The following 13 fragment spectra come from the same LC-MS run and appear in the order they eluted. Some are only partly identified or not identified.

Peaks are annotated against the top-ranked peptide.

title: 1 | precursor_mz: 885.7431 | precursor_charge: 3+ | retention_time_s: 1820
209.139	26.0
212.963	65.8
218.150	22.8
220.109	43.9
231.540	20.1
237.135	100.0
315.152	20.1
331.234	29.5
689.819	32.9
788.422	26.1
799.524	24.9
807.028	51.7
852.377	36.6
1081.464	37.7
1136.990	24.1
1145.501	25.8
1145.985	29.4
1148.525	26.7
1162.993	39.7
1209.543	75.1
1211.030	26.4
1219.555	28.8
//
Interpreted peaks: {"209.139": "a2", "218.150": "y2", "237.135": "b2", "331.234": "y3", "788.422": "y7", "1136.990": "y19-NH3++", "1145.501": "y19++", "1148.525": "y10", "1209.543": "y20++"}
Leading candidate: VHKEC(+71.04)C(+71.04)HGDLLEC(+71.04)ADDRADLAK via the M+1 peak - 0.90
PTMs: propionamide on C5, propionamide on C6 and propionamide on C13; Bonds covered: 6 of 21

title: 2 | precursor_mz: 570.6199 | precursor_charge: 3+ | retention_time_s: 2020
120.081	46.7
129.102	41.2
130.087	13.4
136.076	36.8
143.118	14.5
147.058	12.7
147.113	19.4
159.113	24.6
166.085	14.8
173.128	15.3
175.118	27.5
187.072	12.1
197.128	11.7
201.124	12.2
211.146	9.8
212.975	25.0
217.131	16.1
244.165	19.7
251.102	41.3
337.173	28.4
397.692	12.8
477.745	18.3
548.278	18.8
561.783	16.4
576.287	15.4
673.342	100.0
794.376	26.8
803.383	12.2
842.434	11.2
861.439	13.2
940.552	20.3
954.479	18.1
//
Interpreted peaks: {"175.118": "y1", "337.173": "y5++", "397.692": "b7++", "477.745": "y8-H2O++", "576.287": "y4", "673.342": "y5", "794.376": "b7", "954.479": "y8-H2O"}
Leading candidate: QLHTQEGIEPSWQR via the M+1 peak - 0.80 / none of these - 0.20

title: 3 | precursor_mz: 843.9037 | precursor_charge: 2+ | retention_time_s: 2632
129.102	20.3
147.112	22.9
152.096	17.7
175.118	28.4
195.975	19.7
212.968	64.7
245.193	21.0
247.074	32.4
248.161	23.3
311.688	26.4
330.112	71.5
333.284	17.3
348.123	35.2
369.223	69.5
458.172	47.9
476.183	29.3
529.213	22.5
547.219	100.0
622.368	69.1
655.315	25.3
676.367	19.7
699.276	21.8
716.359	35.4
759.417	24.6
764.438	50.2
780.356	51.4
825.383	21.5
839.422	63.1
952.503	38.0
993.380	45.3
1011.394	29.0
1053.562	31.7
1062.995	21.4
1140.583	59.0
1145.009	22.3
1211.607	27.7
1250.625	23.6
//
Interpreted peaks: {"129.102": "y1-H2O", "147.112": "y1", "247.074": "b2", "248.161": "y2", "330.112": "b3-H2O", "348.123": "b3", "458.172": "b4-H2O", "476.183": "b4", "529.213": "b5-H2O", "547.219": "b5", "676.367": "y6", "839.422": "y7", "952.503": "y8", "1053.562": "y9", "1140.583": "y10", "1211.607": "y11"}
Leading candidate: (+27.99)-M(+15.99)ATQASTLYSNNITK - 0.90
PTMs: formylation on the N-terminus and oxidation on M1; Bonds covered: 10 of 14

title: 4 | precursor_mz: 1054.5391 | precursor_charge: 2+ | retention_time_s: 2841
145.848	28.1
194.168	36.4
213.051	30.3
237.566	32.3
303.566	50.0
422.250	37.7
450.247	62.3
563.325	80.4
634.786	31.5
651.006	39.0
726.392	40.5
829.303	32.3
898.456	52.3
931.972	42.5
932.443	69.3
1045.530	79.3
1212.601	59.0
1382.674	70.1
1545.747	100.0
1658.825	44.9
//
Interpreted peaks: {"422.250": "a5", "450.247": "b5", "563.325": "b6", "726.392": "b7", "898.456": "y17++", "931.972": "b19++", "1045.530": "p-H2O++", "1212.601": "y12", "1382.674": "y14", "1545.747": "y15", "1658.825": "y16"}
Leading candidate: AGIAHLYGIAGTTNVTGDQVK, carrying a sodium ion in place of a proton (+21.982 Da) at an undetermined site - 0.40 / none of these - 0.60

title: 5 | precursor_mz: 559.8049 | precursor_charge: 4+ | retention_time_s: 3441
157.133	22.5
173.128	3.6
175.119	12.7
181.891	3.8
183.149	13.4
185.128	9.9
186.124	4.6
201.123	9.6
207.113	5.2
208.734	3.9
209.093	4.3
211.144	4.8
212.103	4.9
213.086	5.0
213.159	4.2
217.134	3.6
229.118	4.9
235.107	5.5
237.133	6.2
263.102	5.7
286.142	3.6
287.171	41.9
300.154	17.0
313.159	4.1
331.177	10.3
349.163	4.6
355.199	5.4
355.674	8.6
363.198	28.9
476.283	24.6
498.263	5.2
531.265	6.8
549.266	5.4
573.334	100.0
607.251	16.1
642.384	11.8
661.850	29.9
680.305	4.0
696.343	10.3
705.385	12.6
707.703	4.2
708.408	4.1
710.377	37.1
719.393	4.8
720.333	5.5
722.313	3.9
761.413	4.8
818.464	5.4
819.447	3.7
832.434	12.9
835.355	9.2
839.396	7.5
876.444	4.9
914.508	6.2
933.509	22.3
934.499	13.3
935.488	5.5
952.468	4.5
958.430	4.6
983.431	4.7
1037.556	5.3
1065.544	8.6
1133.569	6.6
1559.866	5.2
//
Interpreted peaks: {"173.128": "internal-LS-CO", "175.119": "y1", "183.149": "internal-PL-CO", "186.124": "internal-GK", "201.123": "internal-LS", "211.144": "internal-PL", "212.103": "internal-PN", "213.086": "internal-PD", "287.171": "b3", "355.199": "internal-KEP", "355.674": "b7++", "363.198": "y3", "476.283": "y4", "498.263": "b5", "573.334": "y5", "661.850": "b12++", "710.377": "b13++", "832.434": "b15++", "839.396": "b8", "914.508": "y8", "952.468": "b9", "1037.556": "a10", "1065.544": "b10"}
Leading candidate: TGKPNPDQ(+0.98)LLKEPPFPLSTR - 0.90 / TGKPN(+0.98)PDQLLKEPPFPLSTR - 0.05
Too few site-determining ions to place the modification firmly.
PTMs: deamidation on Q8; Bonds covered: 12 of 19

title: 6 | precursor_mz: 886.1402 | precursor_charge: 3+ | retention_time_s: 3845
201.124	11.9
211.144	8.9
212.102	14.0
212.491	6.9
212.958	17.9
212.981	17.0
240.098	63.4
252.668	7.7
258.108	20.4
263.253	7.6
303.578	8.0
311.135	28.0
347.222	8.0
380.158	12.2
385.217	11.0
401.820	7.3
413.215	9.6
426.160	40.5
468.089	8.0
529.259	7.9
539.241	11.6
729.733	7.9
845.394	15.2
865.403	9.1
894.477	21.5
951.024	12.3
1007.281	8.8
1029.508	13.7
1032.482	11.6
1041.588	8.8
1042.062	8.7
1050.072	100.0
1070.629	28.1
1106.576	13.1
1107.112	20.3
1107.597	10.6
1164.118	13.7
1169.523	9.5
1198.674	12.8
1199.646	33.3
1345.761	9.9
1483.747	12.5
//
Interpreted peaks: {"201.124": "internal-TV", "211.144": "internal-LP", "240.098": "b2-H2O", "258.108": "b2", "311.135": "b3-H2O", "426.160": "b4-H2O", "539.241": "b5-H2O", "894.477": "y16++", "951.024": "y17++", "1050.072": "y19++", "1070.629": "y10", "1164.118": "y21++", "1198.674": "y11", "1199.646": "y22++", "1345.761": "y12"}
Leading candidate: EQADLPTLGFTHFQPAQLTTVGKR via the M+1 peak - 0.90
PTMs: none; Bonds covered: 8 of 23

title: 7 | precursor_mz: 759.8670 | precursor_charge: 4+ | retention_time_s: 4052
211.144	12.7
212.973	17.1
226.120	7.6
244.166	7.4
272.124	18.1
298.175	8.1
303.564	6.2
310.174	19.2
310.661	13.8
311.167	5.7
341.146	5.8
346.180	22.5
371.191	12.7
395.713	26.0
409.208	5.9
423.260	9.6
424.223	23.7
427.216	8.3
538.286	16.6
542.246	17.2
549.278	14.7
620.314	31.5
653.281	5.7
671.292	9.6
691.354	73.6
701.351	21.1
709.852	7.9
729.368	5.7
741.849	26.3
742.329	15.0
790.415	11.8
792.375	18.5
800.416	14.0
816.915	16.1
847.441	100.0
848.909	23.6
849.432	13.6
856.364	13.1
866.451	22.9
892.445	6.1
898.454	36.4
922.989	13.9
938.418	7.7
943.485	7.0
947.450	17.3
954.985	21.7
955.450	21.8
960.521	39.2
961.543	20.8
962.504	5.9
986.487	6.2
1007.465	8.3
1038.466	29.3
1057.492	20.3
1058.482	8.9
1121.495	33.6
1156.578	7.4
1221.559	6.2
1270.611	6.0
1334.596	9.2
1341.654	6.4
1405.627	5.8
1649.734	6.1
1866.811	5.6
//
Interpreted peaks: {"211.144": "internal-IP", "226.120": "internal-PAG", "298.175": "internal-PLS", "310.174": "y2", "310.661": "b7++", "346.180": "b8++", "395.713": "b9++", "423.260": "y3", "424.223": "b10++", "427.216": "internal-PLSE", "538.286": "y4", "542.246": "internal-PLSED", "549.278": "b6", "620.314": "b7", "691.354": "b8", "701.351": "y5", "790.415": "b9", "800.416": "y6", "847.441": "b10", "947.450": "y7", "960.521": "b11", "1038.466": "y17++", "1057.492": "y8-CH4SO", "1121.495": "y8", "1270.611": "y10-CH4SO", "1334.596": "y10", "1341.654": "y11-CH4SO", "1405.627": "y11", "1649.734": "y13"}
Leading candidate: HVSPAGAAVGIPLSEDEANVC(+71.04)M(+15.99)VYDLYK via the M+1 peak - 0.99
PTMs: propionamide on C21 and oxidation on M22; Bonds covered: 16 of 27

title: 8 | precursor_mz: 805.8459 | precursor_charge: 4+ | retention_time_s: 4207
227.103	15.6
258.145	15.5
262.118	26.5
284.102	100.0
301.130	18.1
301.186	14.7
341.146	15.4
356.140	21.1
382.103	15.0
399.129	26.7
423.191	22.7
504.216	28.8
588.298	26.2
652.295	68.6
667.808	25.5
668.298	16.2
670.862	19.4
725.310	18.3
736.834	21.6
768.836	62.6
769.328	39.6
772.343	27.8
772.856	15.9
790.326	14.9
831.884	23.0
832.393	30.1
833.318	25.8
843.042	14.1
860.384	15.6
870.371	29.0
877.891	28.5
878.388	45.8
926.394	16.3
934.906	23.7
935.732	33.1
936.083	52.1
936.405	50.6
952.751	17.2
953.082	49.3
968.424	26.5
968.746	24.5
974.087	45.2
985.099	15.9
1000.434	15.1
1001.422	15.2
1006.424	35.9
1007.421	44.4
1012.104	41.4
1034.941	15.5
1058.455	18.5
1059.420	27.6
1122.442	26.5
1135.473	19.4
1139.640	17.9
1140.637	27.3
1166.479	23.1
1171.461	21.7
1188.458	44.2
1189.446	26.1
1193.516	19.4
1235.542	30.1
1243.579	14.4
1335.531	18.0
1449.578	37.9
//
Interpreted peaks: {"227.103": "internal-PE", "258.145": "y2-H2O", "262.118": "internal-FN", "284.102": "b2-NH3", "301.130": "b2", "399.129": "b3-NH3", "423.191": "y3", "504.216": "y7++", "588.298": "y5-CH4SO", "652.295": "y5", "667.808": "y10++", "725.310": "y11++", "736.834": "y12-CH4SO++", "768.836": "y12++", "833.318": "b6-NH3", "843.042": "y20+++", "870.371": "y6", "877.891": "y14++", "878.388": "y14++ isotope", "926.394": "y15-NH3++", "934.906": "y15++", "935.732": "y22+++", "974.087": "y23+++", "1007.421": "y7", "1012.104": "y24+++", "1058.455": "y8-CH4SO", "1059.420": "b8-NH3", "1122.442": "y8", "1188.458": "b9-NH3", "1235.542": "y9", "1335.531": "b10-NH3", "1449.578": "b11-NH3"}
Leading candidate: WNDYDRPEEFNFASDVLDHW(+31.99)TQM(+15.99)EK - 0.90
PTMs: dioxidation on W20 and oxidation on M23; Bonds covered: 15 of 24

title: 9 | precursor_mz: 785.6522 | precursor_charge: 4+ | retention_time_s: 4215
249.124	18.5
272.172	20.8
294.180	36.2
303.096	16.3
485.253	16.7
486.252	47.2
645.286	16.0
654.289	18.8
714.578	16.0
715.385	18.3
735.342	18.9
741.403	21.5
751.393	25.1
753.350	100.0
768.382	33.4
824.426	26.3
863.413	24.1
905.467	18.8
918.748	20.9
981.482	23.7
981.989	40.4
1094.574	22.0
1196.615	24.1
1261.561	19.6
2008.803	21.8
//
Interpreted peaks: {"654.289": "b6", "735.342": "b7-H2O", "753.350": "b7", "824.426": "y14++", "863.413": "b16++", "981.482": "y17++", "981.989": "y17++ isotope", "1094.574": "y9"}
Leading candidate: THTQDAVPLTLGQEFSGYVQQVKYATTR via the M+1 peak - 0.60 / none of these - 0.40

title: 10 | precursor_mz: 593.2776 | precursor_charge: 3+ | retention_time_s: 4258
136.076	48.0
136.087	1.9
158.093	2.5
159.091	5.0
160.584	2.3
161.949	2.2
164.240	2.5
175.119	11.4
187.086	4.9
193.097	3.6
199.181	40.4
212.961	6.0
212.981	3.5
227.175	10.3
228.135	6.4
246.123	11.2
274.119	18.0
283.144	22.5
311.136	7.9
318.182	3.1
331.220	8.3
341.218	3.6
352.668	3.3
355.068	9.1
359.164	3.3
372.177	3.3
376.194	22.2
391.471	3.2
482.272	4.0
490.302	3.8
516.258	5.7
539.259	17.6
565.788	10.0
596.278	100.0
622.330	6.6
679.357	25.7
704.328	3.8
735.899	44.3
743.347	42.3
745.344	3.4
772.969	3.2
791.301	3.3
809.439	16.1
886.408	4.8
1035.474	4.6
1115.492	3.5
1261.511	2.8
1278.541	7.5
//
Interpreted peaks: {"136.076": "immonium Y", "158.093": "y1-NH3", "159.091": "immonium W", "175.119": "y1", "199.181": "a2", "227.175": "b2", "246.123": "internal-SW-CO", "274.119": "internal-SW", "359.164": "y3-NH3", "372.177": "y6++", "376.194": "y3", "482.272": "b4-H2O", "539.259": "y4", "596.278": "y5", "743.347": "y6", "886.408": "y7", "1035.474": "b8", "1261.511": "y10-NH3", "1278.541": "y10"}
Leading candidate: LISWYDNE(+14.02)FGYSNR - 0.90
PTMs: methylation on E8; Bonds covered: 8 of 13

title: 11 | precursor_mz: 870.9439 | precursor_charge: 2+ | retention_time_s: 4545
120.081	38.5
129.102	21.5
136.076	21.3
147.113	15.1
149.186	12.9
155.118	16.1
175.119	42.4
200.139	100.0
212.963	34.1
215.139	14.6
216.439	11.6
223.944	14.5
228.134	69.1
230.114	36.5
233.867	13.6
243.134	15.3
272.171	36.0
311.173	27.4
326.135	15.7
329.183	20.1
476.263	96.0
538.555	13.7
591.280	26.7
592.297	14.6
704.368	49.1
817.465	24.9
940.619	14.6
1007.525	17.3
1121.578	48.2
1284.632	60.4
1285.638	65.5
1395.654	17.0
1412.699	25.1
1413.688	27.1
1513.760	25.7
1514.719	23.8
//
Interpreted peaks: {"120.081": "immonium F", "136.076": "immonium Y", "175.119": "y1", "200.139": "a2", "215.139": "internal-LT", "228.134": "b2", "230.114": "internal-TQ", "272.171": "y2", "311.173": "b3-H2O", "329.183": "b3", "476.263": "y4", "591.280": "y5", "704.368": "y6", "817.465": "y7", "1007.525": "y8", "1121.578": "y9", "1284.632": "y10", "1285.638": "y10 isotope", "1395.654": "y11-NH3", "1412.699": "y11", "1513.760": "y12"}
Leading candidate: NLTQYNW(+3.99)LLDGFPR - 0.90
PTMs: oxidation to kynurenine on W7; Bonds covered: 11 of 13

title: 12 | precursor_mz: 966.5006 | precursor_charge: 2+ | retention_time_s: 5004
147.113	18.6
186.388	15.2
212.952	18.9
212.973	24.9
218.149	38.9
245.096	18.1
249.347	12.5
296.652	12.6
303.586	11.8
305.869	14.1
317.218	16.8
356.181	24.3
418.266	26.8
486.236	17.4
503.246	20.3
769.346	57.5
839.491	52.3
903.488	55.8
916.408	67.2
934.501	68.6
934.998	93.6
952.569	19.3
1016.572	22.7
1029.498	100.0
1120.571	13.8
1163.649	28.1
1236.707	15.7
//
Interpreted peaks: {"147.113": "y1", "218.149": "y2", "245.096": "internal-PM(+15.99)", "317.218": "y3", "356.181": "b3", "418.266": "y4", "486.236": "internal-PM(+15.99)LQ", "503.246": "b4", "769.346": "b6", "839.491": "y8-CH4SO", "903.488": "y8", "916.408": "b7", "934.501": "p-CH4SO++", "934.998": "p-CH4SO++ isotope", "1016.572": "y9", "1029.498": "b8", "1163.649": "y10", "1236.707": "y11-CH4SO"}
Leading candidate: (+27.99)-VLDFEHFLPM(+15.99)LQTVAK - 0.90
PTMs: formylation on the N-terminus and oxidation on M10; Bonds covered: 9 of 15

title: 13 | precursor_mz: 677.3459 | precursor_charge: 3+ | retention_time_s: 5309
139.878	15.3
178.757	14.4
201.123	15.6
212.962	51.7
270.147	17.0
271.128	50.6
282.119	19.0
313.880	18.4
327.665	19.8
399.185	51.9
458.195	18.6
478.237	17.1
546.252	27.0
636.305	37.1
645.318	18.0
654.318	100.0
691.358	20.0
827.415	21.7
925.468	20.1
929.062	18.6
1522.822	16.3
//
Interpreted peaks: {"201.123": "internal-SL", "271.128": "b2", "282.119": "internal-SGH", "327.665": "y7++", "399.185": "b3", "458.195": "y5", "478.237": "internal-PVSGH", "546.252": "b4", "636.305": "y7-H2O", "645.318": "b5", "654.318": "y7", "827.415": "b7-H2O", "925.468": "y10"}
Leading candidate: (+27.99)-LEQFVSLLM(+15.99)ASIPVSGHTG - 0.40 / none of these - 0.60

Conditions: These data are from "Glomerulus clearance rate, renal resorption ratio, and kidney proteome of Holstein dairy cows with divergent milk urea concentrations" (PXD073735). The sample comes from Bos taurus. Sample conditions: strain: German Holstein; material: kidney cortex and medulla; medium: total mixed ration, 15% crude protein. The enzyme used for digestion was trypsin. For these measurements the instrument was Q Exactive HF.